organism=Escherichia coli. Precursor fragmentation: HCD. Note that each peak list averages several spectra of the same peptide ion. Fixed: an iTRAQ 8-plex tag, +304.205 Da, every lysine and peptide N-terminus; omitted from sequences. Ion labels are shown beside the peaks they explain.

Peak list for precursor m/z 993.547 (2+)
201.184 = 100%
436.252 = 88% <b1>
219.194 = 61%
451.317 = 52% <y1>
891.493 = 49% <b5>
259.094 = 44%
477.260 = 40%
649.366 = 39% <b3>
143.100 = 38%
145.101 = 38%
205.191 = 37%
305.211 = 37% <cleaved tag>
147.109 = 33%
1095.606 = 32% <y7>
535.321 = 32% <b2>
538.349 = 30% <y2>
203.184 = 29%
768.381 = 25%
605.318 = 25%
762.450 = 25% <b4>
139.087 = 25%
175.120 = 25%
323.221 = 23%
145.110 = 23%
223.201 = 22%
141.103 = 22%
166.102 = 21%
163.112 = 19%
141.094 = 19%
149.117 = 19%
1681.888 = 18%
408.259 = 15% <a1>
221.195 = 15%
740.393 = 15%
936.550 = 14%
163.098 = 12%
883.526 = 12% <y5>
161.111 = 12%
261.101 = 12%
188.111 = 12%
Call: MVNLEPDMTISK (prob. 99%)
Modified residues: only the fixed ones; Share of listed intensity explained: 34%; Organism: Escherichia coli; Order not shown by the fragments: P6-D7, M8-I10